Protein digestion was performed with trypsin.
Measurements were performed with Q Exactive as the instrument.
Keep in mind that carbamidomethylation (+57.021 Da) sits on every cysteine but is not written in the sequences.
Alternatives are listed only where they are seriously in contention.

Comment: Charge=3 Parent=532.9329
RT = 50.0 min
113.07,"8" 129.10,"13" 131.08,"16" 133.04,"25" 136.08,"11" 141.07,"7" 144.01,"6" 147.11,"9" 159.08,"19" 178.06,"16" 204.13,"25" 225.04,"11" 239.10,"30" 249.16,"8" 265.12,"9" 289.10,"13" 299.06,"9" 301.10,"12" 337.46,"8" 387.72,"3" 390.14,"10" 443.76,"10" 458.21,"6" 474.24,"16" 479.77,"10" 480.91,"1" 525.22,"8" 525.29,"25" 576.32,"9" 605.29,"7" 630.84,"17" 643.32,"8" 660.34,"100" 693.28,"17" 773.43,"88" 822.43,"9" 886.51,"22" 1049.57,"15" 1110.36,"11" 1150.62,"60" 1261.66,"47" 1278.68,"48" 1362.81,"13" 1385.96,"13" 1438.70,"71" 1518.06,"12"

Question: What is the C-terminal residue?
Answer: K, that is, lysine.

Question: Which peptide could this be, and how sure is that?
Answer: GTCQTYILGQRDGK (firm)

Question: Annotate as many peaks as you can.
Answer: 129.10 = y1-18 | 131.08 = a2 | 133.04 = Imm-C(cam) | 136.08 = Imm-Y | 141.07 = b2-18 | 147.11 = y1 | 159.08 = b2 | 204.13 = y2 | 265.12 = int TY | 289.10 = int CQ | 301.10 = b3-18 | 390.14 = int TCQ | 443.76 = y8^2 | 525.29 = y9^2 | 630.84 = y11-18^2 | 660.34 = y6 | 773.43 = y7 | 886.51 = y8 | 1049.57 = y9 | 1150.62 = y10 | 1261.66 = y11-17 | 1278.68 = y11 | 1438.70 = y12

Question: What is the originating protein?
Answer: Osmotically-inducible putative lipoprotein OsmE (osmE, A0A0F6B0P4, Salmonella typhimurium), residues 66 to 79; number of other genes with the same peptide: 2.

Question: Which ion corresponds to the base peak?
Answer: m/z 660.34, ion y6, the last 6 residues (GQRDGK), charge 1+.

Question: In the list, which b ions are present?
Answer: b2.

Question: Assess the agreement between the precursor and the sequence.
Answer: Error +2.7 ppm vs. calculated m/z 532.9315.